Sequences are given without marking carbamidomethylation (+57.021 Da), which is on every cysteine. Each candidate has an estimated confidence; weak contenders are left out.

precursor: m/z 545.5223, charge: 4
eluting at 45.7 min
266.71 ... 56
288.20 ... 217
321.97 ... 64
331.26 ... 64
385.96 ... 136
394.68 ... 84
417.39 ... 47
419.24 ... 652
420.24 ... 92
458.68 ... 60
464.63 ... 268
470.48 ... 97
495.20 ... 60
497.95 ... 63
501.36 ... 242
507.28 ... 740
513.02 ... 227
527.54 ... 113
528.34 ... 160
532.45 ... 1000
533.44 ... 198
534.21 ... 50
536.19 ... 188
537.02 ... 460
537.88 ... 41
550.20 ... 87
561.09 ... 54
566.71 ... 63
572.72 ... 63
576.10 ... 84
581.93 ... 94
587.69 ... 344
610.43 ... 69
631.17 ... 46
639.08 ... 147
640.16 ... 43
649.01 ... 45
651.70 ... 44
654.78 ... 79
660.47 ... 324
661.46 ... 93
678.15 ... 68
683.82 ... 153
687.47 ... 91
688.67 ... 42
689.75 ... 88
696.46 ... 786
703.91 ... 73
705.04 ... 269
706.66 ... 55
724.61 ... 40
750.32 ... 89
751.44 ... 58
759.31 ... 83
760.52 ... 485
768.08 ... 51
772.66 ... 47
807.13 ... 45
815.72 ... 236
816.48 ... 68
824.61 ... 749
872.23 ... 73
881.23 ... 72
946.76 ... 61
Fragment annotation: y2 +LR 288.20, y3 +M 419.24, y4 +L 532.45, y5 +Q 660.47, y6++ +Q 394.68, y19+++ 689.75, b12++ 610.43, b13++ +G 639.08, b14++ +D 696.46, b15++ +Q 760.52, b15+++ 507.28, b16++ +Q 824.61, b16+++ 550.20, y13-H2O++ 705.04, b14-H2O++ 687.47, y3 iso1 420.24, y4 iso1 533.44, y5 iso1 661.46
Putative peptide: ISNIHTSGHGSQGDQQLMLR, 0.90
PTMs: none
Chemical formula: C89H147N31O31S
Calculated monoisotopic mass: 2178.0600 Da
Bonds covered: 8 of 19
Species: Staphylococcus aureus
Residues whose order the peaks leave open: S2-Q12, L19-R20

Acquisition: The sample originates from Staphylococcus aureus subsp. aureus str. Newman. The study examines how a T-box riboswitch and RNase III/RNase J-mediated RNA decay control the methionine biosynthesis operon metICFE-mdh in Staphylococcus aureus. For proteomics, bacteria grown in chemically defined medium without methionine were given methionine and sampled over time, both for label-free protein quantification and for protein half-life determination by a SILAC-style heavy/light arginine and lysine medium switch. The protein sample was treated with trypsin for digestion. Fragmentation technique: CID. Fragment m/z values are accurate only to about 0.5.